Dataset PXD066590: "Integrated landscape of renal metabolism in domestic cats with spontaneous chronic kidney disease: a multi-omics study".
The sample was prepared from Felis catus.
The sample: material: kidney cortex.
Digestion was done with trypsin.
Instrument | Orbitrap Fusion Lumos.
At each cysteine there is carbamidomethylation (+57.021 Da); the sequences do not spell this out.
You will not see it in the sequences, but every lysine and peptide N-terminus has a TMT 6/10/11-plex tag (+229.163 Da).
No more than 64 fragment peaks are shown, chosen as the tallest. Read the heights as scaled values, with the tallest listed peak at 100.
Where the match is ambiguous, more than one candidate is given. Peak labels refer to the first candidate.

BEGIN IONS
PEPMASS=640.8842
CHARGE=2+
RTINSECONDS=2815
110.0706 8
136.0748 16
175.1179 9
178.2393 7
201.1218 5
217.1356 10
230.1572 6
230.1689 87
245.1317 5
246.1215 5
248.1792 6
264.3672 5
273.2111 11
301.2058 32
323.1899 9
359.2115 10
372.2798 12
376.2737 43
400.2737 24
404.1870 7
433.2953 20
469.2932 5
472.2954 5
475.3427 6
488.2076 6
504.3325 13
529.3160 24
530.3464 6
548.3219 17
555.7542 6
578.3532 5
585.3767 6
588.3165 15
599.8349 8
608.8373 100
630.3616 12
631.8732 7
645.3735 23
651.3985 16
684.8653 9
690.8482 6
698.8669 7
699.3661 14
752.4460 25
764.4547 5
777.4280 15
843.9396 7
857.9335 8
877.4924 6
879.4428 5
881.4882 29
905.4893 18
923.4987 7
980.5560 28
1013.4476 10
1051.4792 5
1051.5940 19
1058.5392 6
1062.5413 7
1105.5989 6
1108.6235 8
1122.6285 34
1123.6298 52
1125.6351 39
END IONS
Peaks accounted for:
  376.2737 y1+ +K
  504.3325 y2+ +Q
  651.3985 y3+ +F
  752.4460 y4+ +T
  881.4882 y5+ +E
  980.5560 y6+ +V
  301.2058 b1+ +A
  400.2737 b2+ +V
  529.3160 b3+ +E
  630.3616 b4+ +T
  777.4280 b5+ +F
  905.4893 b6+ +Q
  273.2111 a1+
  372.2798 a2+
  877.4924 a6+
  631.8732 p-H2O++
  230.1689 cleaved tag
Sequence: AVETFQK
Estimated probability: 99%
Mods: only the fixed ones; Formula: C53[13C]8H99N11[15N]2O16; Calculated mass: 1279.7542 Da; Precursor error: -0.3 ppm; Matched intensity: 41%; Backbone bonds with an ion: 6 of 6; Source protein: J domain-containing protein (DNAJC12, A0ABI7Z4G3); Protein positions: 52-58; Species: Felis catus; Neutral mass: 1279.754 Da